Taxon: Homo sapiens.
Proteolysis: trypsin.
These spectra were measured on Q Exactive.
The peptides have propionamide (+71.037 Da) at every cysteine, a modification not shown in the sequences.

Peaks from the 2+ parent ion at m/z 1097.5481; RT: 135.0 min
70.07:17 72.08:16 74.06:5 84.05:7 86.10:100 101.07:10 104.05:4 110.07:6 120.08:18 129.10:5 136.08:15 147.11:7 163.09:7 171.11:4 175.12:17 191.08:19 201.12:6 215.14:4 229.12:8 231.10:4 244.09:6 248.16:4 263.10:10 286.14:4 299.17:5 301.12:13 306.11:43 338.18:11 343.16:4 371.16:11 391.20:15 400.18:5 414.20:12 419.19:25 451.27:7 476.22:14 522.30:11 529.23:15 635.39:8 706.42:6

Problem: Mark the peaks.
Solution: 175.12 y1+; 338.18 y2+; 451.27 y3+; 522.30 y4+; 635.39 y5+; 706.42 y6+; 191.08 b1+; 306.11 b2+; 419.19 b3+; 476.22 b4+; 163.09 a1+; 391.20 a3+; 171.11 LG internal; 201.12 DL-CO internal; 229.12 DL internal; 244.09 QD internal; 263.10 DF internal; 286.14 DLG internal; 299.17 LGQ internal; 301.12 GQD internal; 343.16 QDV internal; 400.18 GQDV internal; 414.20 DLGQ internal; 72.08 V immonium; 74.06 T immonium; 84.05 Q-NH3 immonium; 86.10 L/I immonium; 101.07 Q immonium; 110.07 H immonium; 120.08 F immonium; 136.08 Y immonium

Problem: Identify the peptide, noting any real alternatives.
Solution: [Carbamyl]-FDLGQDVIDFTGHALALYR, probability 0.90

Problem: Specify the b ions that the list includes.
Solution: b1, b2, b3 and b4.

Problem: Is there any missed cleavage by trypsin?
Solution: Zero.

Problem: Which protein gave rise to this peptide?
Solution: Rab GDP dissociation inhibitor alpha (GDI1, P31150), residues 175 to 193; it is shared, with other genes numbering 1.

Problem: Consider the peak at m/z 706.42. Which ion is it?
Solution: m/z 706.42 = y6+; the last 6 residues (ALALYR), charge 1+.